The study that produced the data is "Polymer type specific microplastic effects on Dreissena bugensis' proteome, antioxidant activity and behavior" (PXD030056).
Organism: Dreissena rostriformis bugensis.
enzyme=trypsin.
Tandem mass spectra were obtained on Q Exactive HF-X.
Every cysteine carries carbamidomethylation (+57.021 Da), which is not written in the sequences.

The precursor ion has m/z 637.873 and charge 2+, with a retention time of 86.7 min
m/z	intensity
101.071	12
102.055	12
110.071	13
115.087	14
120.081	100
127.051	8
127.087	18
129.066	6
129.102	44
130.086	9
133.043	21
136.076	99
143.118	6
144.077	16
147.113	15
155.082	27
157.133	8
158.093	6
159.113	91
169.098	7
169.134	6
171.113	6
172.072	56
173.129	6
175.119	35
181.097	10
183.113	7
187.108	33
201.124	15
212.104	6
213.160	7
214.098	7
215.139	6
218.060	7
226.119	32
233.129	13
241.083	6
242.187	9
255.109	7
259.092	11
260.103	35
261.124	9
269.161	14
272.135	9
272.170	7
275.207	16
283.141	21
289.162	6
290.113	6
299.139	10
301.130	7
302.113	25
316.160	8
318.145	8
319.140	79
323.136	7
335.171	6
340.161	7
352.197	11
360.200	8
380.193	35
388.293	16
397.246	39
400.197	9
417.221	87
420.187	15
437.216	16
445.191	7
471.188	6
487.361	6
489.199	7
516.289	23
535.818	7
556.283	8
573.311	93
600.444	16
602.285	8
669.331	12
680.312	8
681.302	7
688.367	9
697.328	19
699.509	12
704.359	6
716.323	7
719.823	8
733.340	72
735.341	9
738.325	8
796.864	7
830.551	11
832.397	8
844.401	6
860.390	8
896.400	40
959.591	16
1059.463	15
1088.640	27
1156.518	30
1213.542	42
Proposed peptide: SVEEMVLVLKK, 99%
Modifications: none
Calculated mass: 1273.7316 Da
Source protein: Coatomer subunit beta (DPMN_050297, A0A9D4HM55)
Position in protein: 395-405
Stretches of unproven order: S1-V2
Fragment matches:
147.113,y1
275.207,y2
388.293,y3
487.361,y4
600.444,y5
699.509,y6
830.551,y7
959.591,y8
1088.640,y9
187.108,b2
445.191,b4
129.102,y1-H2O
130.086,y1-NH3
535.818,y9-H2O++
169.098,b2-H2O
159.113,a2
102.055,imm E